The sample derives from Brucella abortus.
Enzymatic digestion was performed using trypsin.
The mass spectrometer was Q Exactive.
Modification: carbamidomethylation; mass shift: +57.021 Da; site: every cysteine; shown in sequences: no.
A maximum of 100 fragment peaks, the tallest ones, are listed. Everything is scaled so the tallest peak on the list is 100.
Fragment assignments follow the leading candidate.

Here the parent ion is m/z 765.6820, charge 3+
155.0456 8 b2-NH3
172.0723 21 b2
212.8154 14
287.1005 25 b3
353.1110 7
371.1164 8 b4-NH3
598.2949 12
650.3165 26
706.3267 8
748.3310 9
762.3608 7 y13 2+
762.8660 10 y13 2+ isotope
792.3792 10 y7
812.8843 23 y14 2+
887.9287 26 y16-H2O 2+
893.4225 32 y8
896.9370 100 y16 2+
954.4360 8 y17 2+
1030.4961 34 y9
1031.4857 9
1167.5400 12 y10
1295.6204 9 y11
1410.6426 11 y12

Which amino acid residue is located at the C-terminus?
Arginine [R].

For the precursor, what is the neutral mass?
With 1.00728 as the proton mass, (m/z − 1.00728) × 3 = 2294.024 Da.

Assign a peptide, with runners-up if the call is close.
GNDTDPATLDQHHTSTVSENR (confidence 99%)

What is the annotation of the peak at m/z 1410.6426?
For m/z 1410.6426, the assignment is y12: the last 12 residues (DQHHTSTVSENR), charge 1+.

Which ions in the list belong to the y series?
y7, y8, y9, y10, y11, y12, y13, y14, y16 and y17.

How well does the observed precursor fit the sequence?
From the calculated m/z, 765.6793, an error of +3.6 ppm follows.

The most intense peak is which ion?
m/z 896.9370 corresponds to y16 2+, i.e. the last 16 residues (PATLDQHHTSTVSENR), charge 2+.